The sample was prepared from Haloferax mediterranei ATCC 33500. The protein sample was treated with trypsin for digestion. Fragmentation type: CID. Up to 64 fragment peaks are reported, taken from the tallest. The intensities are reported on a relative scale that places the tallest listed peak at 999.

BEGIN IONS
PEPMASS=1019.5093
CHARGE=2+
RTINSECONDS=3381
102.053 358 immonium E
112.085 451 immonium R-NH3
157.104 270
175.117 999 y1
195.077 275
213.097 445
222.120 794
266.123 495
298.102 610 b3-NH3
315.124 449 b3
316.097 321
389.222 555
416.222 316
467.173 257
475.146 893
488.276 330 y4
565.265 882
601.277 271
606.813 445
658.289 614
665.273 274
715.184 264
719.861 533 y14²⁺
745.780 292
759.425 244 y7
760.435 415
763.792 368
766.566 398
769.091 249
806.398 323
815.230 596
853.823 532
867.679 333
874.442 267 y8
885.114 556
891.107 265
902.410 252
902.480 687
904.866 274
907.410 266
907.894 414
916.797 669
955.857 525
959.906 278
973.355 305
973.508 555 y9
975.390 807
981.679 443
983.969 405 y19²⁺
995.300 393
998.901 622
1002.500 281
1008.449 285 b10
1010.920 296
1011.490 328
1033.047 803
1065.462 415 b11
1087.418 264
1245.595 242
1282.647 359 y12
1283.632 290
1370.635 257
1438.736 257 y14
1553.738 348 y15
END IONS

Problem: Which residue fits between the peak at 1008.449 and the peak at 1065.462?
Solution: With a residue mass of 57.021, glycine (G) matches the gap of 57.013.

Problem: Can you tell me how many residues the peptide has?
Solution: It contains 20 residues.

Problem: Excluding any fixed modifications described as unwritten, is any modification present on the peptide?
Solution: No modification to report.

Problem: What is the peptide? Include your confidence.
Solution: ANEGLDGVDHGVDATVVVDR [high, 90%]

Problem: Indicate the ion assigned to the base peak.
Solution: Peak at m/z 175.117, assigned y1: the last residue (R), charge 1+.